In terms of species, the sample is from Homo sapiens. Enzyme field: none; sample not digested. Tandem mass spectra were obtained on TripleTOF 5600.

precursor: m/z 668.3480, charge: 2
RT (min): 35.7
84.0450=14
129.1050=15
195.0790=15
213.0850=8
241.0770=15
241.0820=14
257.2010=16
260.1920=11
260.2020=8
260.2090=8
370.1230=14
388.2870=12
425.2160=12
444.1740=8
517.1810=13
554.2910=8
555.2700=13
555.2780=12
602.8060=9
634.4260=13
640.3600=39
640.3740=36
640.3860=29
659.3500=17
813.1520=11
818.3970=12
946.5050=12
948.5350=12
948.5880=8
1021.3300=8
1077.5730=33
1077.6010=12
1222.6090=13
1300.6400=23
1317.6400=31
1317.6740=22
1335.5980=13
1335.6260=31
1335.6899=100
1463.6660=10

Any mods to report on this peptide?
Negative.

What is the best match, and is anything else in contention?
EEEGEQFVKKI [99%]

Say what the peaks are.
84.0450  immonium E-H2O
241.0820  b2-H2O
260.1920  y2
370.1230  b3-H2O
388.2870  y3
602.8060  b10(2+)
634.4260  y5
659.3500  precursor-H2O(2+)
948.5350  y8
1077.6010  y9

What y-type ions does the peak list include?
y2, y3, y5, y8 and y9.